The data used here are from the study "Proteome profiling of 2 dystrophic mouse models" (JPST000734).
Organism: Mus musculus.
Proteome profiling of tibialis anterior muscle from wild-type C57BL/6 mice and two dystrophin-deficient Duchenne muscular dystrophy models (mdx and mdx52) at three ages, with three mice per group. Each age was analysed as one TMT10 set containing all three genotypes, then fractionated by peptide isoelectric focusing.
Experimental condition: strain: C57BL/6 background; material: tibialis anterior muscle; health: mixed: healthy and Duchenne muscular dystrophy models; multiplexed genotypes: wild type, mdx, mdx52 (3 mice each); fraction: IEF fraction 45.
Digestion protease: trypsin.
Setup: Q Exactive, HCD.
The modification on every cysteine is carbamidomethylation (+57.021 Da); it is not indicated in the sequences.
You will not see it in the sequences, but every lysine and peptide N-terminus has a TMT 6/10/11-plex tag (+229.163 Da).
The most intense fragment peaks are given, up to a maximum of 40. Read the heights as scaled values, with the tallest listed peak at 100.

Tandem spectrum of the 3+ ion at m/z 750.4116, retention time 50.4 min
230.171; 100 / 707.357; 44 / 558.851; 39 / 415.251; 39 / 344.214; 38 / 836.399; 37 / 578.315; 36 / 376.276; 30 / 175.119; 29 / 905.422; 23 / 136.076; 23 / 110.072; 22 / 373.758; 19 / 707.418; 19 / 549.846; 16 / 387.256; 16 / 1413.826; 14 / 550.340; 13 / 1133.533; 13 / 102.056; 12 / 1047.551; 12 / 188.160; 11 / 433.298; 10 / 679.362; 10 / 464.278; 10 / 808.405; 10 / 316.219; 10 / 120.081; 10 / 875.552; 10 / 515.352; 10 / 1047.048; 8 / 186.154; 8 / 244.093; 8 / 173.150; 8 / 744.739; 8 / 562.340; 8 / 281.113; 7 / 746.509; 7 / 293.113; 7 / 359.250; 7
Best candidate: NAYEESLD(-h2o)QLETLKR
Estimated probability: 0.60
Alternatives: NAYEES(-h2o)LDQLETLKR (prob. 0.25)
Precursor neutral mass: 2248.213 Da
Assigned peaks for the first candidate: 102.056 [immonium E]; 136.076 [immonium Y]; 175.119 [y1]; 230.171 [cleaved tag]; 293.113 [internal YE]; 316.219 [a1]; 344.214 [b1]; 373.758 [y4 2+]; 387.256 [a2]; 415.251 [b2]; 515.352 [y2-NH3]; 549.846 [y7-H2O 2+]; 550.340 [y7-NH3 2+]; 558.851 [y7 2+]; 578.315 [b3]; 679.362 [a4]; 707.357 [b4]; 707.418 [y10 2+]; 744.739 [prec-NH3 3+]; 746.509 [y4]; 808.405 [a5]; 836.399 [b5]; 875.552 [y5]; 905.422 [b6-H2O]; 1133.533 [b8]; 1413.826 [y10]